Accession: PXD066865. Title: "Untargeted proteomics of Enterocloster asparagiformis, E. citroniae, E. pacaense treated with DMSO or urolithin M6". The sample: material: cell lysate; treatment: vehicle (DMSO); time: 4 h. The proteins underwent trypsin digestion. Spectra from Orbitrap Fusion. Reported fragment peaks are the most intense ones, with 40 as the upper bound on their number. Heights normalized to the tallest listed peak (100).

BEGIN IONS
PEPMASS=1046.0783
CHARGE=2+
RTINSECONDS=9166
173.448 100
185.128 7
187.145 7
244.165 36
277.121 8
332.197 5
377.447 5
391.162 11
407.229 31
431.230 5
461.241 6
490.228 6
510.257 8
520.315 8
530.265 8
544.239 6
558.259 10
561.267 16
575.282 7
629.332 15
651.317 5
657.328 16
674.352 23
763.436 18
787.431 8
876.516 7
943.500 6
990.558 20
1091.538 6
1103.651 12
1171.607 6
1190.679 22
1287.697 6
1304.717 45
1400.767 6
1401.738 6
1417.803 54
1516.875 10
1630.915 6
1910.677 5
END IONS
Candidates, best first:
- IAFENVINSLNLGSVIYPK, very high
Molecular formula: C97H155N23O28
Theoretical neutral mass: 2090.1412 Da
Error: +0.4 ppm
Explained intensity: 66%
Bonds covered: 14 of 18
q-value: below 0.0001
Order not fixed by the main ion series: I1-A2, G13-V15, P18-K19
Peak labels: y2 +PK at 244.165; y3 +Y at 407.229; y4 +I at 520.315; y7 +GSV at 763.436; y8 +L at 876.516; y9 +N at 990.558; y10 +L at 1103.651; y11 +S at 1190.679; y12 +N at 1304.717; y13 +I at 1417.803; y14 +V at 1516.875; y15 +N at 1630.915; b2 +IA at 185.128; b3 +F at 332.197; b4 +E at 461.241; b5 +N at 575.282; b6 +V at 674.352; b7 +I at 787.431; y12-NH3 at 1287.697; y13-NH3 at 1400.767; b5-NH3 at 558.259; b6-NH3 at 657.328; FE internal at 277.121; FEN internal at 391.162; FENV internal at 490.228